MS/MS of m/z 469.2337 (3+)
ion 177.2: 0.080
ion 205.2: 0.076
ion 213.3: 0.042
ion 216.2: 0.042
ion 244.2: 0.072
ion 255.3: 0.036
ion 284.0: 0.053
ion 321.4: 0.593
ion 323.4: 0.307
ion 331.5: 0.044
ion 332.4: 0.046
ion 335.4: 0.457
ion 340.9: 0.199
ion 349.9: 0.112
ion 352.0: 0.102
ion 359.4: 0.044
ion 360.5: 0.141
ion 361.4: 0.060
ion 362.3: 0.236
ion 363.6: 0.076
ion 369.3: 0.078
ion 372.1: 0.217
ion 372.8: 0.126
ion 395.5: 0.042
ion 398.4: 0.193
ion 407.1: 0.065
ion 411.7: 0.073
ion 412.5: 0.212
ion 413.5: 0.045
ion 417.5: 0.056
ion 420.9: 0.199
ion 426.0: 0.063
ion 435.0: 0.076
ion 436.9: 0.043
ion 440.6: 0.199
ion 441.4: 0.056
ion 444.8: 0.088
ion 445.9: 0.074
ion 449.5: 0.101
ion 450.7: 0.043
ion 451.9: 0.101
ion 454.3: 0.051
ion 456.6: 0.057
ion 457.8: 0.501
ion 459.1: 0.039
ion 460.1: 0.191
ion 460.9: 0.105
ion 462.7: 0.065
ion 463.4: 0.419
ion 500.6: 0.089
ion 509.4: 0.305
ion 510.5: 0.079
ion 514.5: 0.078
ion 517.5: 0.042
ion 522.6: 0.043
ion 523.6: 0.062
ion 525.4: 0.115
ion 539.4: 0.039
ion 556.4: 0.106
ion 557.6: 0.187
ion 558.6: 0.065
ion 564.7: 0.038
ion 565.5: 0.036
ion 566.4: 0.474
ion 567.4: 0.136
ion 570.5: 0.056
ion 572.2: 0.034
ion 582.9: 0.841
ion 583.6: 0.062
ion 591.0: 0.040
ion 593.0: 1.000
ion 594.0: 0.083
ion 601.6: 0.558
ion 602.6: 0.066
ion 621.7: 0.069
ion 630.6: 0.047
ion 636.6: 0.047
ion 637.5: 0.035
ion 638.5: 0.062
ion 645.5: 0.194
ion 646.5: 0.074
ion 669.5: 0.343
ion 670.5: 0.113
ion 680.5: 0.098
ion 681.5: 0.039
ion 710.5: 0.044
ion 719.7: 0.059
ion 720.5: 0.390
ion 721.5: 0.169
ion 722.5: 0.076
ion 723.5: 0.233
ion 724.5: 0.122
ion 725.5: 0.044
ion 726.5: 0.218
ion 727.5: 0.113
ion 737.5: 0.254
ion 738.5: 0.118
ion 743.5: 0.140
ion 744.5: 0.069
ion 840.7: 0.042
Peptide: GFDHVLGNGFNTK
Reliability: very high
Monoisotopic mass: 1404.6786 Da
Precursor error: +0.5 ppm
Cleavages seen: 7 of 12
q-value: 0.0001
Precursor neutral mass: 1404.679 Da
Fragment annotation:
362.3  y3
509.4  y4
566.4  y5
680.5  y6
340.9  y6++
737.5  y7
369.3  y7++
601.6  y11++
205.2  b2
556.4  b5
669.5  b6
335.4  b6++
726.5  b7
420.9  b8++
449.5  b9++
177.2  a2
463.4  precursor-H2O+++
510.5  y4 isotope
567.4  y5 isotope
670.5  b6 isotope
681.5  y6 isotope
727.5  b7 isotope
738.5  y7 isotope

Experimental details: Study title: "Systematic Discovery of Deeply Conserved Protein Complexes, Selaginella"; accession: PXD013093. Sample source (organism): Selaginella moellendorffii. Sample details: run type: fraction series; material: green tissue; extract: native protein extract, size exclusion chromatography; fraction: SEC fraction 26. Protein cleavage by trypsin. Recorded on Orbitrap Fusion Lumos. Fragment tolerance: 0.5 m/z.